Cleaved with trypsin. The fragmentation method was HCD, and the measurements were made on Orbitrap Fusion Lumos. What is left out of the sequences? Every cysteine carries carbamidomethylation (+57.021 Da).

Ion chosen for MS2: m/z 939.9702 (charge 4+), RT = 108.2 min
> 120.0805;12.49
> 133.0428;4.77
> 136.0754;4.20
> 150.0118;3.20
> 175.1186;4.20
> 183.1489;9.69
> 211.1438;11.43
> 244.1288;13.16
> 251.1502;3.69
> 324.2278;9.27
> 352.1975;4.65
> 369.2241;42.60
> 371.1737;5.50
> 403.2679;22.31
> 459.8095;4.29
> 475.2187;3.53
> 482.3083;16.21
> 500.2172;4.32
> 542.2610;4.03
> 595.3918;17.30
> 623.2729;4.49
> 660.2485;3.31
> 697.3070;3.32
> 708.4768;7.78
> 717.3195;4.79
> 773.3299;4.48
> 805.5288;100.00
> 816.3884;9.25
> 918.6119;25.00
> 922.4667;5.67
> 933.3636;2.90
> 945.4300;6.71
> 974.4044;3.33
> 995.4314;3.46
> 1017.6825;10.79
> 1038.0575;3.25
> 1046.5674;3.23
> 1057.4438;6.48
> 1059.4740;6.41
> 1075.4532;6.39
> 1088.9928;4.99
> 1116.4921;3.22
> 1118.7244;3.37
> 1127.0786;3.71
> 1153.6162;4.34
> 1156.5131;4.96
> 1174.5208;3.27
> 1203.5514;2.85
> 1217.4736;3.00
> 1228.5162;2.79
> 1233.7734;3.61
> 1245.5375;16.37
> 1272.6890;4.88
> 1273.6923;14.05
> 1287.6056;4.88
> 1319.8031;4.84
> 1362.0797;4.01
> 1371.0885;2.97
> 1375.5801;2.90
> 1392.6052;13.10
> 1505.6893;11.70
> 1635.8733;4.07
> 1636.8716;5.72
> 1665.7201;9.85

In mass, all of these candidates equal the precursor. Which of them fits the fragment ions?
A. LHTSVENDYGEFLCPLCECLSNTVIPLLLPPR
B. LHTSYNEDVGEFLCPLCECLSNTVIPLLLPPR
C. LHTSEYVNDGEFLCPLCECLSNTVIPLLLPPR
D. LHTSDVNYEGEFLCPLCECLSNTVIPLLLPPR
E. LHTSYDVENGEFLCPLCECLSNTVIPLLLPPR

E
How many b and y ions does each candidate match? 22 for A, 22 for B, 22 for C, 22 for D and 25 for E.

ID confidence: confident, 99%
Labelled peaks: 175.1186 y1, 369.2241 y3, 482.3083 y4, 595.3918 y5, 708.4768 y6, 805.5288 y7, 403.2679 y7 2+, 918.6119 y8, 459.8095 y8 2+, 1017.6825 y9, 1118.7244 y10, 1319.8031 y12, 1046.5674 y18 2+, 251.1502 b2, 352.1975 b3, 717.3195 b6, 816.3884 b7, 945.4300 b8, 1059.4740 b9, 1116.4921 b10, 1245.5375 b11, 623.2729 b11 2+, 1392.6052 b12, 1505.6893 b13, 1665.7201 b14, 1038.0575 y18-NH3 2+, 1228.5162 b11-NH3, 1375.5801 b12-NH3, 1362.0797 b23-NH3 2+, 183.1489 PL-CO internal, 211.1438 PL internal, 324.2278 IPL internal, 371.1737 LCP internal, 500.2172 PLCE internal, 660.2485 PLCEC internal, 773.3299 PLCECL internal, 120.0805 Imm-F, 133.0428 Imm-C(cam), 136.0754 Imm-Y